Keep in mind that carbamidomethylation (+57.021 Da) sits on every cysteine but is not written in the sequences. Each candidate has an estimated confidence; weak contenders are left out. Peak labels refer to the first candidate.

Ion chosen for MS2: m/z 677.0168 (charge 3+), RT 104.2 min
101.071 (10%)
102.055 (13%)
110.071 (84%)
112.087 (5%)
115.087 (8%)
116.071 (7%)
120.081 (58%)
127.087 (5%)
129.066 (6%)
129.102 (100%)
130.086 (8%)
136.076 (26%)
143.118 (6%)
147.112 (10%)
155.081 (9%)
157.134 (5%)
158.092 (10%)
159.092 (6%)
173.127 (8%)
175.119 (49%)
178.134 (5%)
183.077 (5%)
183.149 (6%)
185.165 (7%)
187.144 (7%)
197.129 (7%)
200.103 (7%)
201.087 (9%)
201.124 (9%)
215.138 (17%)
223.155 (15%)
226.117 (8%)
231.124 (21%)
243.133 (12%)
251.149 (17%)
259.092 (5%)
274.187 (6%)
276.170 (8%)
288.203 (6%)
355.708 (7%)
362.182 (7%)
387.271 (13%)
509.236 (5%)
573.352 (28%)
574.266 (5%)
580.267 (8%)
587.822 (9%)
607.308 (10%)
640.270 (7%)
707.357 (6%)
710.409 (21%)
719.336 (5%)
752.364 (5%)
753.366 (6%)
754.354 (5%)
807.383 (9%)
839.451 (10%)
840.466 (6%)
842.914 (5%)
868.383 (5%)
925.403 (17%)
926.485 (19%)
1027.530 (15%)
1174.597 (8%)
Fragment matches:
110.071  imm H
120.081  imm F
175.119  y_1
573.352  y_4
710.409  y_5
926.485  y_7
251.149  internal-HL
215.138  internal-LE-CO
1027.530  y_8
223.155  internal-HL-CO
387.271  y_3
102.055  imm E
243.133  internal-LE
839.451  y_6
158.092  y_1-NH3
201.087  internal-EA
276.170  b_2
1174.597  y_9
355.708  y_5^2
159.092  imm W
274.187  y_2
183.077  internal-EA-H2O
112.087  imm R-NH3
752.364  y_12^2
259.092  internal-EE
509.236  internal-HLEE
Call: FKHLEEAFTSEHWLVR, very strong, 98%
Precursor mass error: +3.4 ppm; Intensity explained: 53%; Backbone bonds with an ion: 11 of 15; Source protein: Dolichyl-diphosphooligosaccharide--protein glycosyltransferase subunit STT3B (STT3B, Q8TCJ2); Protein positions: 753-768; Residues whose order the peaks leave open: F1-K2, H3-L4, E5-A7

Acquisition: The sample was prepared from Homo sapiens. Sample conditions: material: primary fibroblasts; treatment: untreated control; extract: nuclear protein fraction; method: LC-MS/MS Q Exactive, data-dependent, label-free. enzyme=trypsin. Tandem mass spectra were obtained by HCD.